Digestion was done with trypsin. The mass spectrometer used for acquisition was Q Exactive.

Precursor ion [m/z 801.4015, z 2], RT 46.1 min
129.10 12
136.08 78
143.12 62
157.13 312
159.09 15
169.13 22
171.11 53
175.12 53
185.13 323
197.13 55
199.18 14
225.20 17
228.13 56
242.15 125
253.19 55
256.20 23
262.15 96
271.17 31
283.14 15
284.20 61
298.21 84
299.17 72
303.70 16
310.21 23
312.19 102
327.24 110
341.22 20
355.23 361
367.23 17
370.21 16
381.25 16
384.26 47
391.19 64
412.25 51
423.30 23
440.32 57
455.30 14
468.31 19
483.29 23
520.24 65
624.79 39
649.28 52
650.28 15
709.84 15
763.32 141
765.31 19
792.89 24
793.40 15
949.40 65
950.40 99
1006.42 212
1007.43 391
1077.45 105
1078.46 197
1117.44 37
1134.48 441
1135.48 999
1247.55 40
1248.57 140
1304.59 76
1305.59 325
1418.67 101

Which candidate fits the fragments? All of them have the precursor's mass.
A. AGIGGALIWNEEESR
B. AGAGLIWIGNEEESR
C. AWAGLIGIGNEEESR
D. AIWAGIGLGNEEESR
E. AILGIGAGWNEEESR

E
The b and y ions that match come to 9 for A, 8 for B, 6 for C, 7 for D and 15 for E.

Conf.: 99%
Peak identities: 143.12 [internal LG-CO]; 157.13 [a2]; 159.09 [Imm-W]; 171.11 [internal LG]; 175.12 [y1]; 185.13 [b2]; 228.13 [internal GIG]; 242.15 [internal IGA]; 262.15 [y2]; 284.20 [internal ILG]; 298.21 [b3]; 299.17 [internal GIGA]; 327.24 [a4]; 341.22 [internal LGIG]; 355.23 [b4]; 391.19 [y3]; 440.32 [a5]; 468.31 [b5]; 520.24 [y4]; 649.28 [y5]; 763.32 [y6]; 792.89 [precursor-NH3++]; 949.40 [y7]; 1006.42 [y8]; 1077.45 [y9]; 1117.44 [y10-NH3]; 1134.48 [y10]; 1304.59 [y12]